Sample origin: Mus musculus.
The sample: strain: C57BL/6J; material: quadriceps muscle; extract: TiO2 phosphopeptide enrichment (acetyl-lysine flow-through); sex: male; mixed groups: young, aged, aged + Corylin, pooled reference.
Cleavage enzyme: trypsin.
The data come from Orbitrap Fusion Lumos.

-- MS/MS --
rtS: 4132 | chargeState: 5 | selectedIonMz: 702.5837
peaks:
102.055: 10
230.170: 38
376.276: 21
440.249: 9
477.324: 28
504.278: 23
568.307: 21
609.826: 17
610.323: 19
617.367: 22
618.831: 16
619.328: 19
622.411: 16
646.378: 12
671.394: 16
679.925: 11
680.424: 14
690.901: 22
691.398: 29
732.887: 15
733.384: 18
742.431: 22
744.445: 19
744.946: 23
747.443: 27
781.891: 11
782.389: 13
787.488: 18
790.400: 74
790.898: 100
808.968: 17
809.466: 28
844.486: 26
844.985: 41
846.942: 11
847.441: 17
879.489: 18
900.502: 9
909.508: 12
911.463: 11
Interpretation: (tmt)-ALQEAHQQTLDDLQAEEDK(tmt)VN(-nh3)TLTK(tmt)
Confidence in the match: low, 55%
Not ruled out: (tmt)-ALQEAHQQTLDDLQ(-nh3)AEEDK(tmt)VNTLTK(tmt) - very low, 10%
Localization is not certain.
Fragment matches (first sequence): 376.276 y1 +K(tmt), 477.324 y2 +T, 680.424 y8++, 744.946 y9++ +E, 809.466 y10++ +E, 844.985 y11++ +A, 671.394 b4, 742.431 b5 +A, 879.489 b6 +H, 440.249 b6++, 504.278 b7++ +Q, 568.307 b8++ +Q, 618.831 b9++ +T, 732.887 b11++ +LD, 790.400 b12++ +D, 846.942 b13++ +L, 900.502 y12-NH3++, 609.826 b9-H2O++, 610.323 b9-NH3++, 781.891 b12-NH3++, 102.055 imm. E, 230.170 intact tag, 619.328 b9++ M+1, 733.384 b11++ M+1, 782.389 b12-NH3++ M+1, 790.898 b12++ M+1, 847.441 b13++ M+1